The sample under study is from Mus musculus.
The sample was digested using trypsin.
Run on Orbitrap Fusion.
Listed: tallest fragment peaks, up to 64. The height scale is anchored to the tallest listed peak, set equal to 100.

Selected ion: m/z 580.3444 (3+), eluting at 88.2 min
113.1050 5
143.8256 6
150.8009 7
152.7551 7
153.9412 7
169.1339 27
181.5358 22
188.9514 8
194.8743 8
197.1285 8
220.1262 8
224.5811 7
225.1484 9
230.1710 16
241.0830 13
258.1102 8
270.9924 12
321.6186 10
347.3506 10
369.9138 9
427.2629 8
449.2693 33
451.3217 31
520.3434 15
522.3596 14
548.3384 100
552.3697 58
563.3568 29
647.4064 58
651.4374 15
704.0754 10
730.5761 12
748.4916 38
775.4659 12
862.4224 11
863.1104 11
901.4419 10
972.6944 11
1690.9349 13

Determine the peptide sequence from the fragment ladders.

The precursor at m/z 580.3444 with charge 3+ has a neutral mass of 1738.011 Da.

y ladder, read from the C-terminal end, beginning with water plus a proton (19.018):
y1 451.3217: +432.3039 = K(+304.21)
y2 552.3697: +101.0480 = T
y3 651.4374: +99.0677 = V
y4 748.4916: +97.0542 = P
How far from the last y ion to MH+? 990.53 = a gap (residues unknown)

Starting from a proton (1.007), the b series reads from the N-terminus:
b2 449.2693: +448.2620 = maybe G + S, after taking off the terminal +304.21; order not shown
b3 548.3384: +99.0691 = V
b4 647.4064: +99.0680 = V
b5 775.4659: +128.0595 = Q

From b 775.4659, y 748.4916 and the neutral mass: 216.07 = maybe D + T, or E + S; order not shown

These steps get as far as <gap 448.2620>VVQ<gap 216.07>PVTK[+304.2071], leaving the gaps open.

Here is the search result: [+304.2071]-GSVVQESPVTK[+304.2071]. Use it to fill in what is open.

The gap of 448.2620 is [+304.2071]-GS, calculated 448.261.
The gap of 216.07 is ES, calculated 216.075.
Peptide mass: 1738.012 Da (calculated).

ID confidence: high
Peak identities: 169.1339 is internal-PV-CO, 197.1285 is internal-PV, 258.1102 is internal-QE, 449.2693 is b2, 451.3217 is y1, 520.3434 is a3, 548.3384 is b3, 552.3697 is y2, 647.4064 is b4, 651.4374 is y3, 748.4916 is y4, 775.4659 is b5